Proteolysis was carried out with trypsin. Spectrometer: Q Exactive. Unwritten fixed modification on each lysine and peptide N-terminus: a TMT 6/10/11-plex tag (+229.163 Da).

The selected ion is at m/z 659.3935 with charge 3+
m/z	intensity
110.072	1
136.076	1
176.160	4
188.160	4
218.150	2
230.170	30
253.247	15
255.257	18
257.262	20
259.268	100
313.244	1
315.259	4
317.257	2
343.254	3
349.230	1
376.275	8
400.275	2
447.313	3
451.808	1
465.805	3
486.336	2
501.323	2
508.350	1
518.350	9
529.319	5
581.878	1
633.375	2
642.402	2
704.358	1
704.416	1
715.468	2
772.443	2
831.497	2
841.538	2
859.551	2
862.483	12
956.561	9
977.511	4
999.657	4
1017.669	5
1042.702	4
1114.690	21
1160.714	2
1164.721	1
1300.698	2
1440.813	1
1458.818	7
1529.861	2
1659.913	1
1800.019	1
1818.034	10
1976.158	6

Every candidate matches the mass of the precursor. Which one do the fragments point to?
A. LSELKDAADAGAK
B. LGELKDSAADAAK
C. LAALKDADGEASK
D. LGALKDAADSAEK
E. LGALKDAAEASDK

Candidate B: LGELKDSAADAAK. b and y ions matched in the spectrum: 4 for A, 15 for B, 2 for C, 3 for D and 3 for E.

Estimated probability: 99%
Assigned peaks: {"cleaved tag": 230.170, "b6": 1114.690, "y7": 862.483, "y3": 518.350, "y1": 376.275, "b10": 1458.818, "precursor": 1976.158, "b3": 529.319, "a1": 315.259, "b5": 999.657, "y8": 977.511, "b1": 343.254, "y2": 447.313, "b4": 642.402, "a3": 501.323, "b2": 400.275, "y4": 633.375, "b11": 1529.861, "y5": 704.416, "b10-H2O": 1440.813}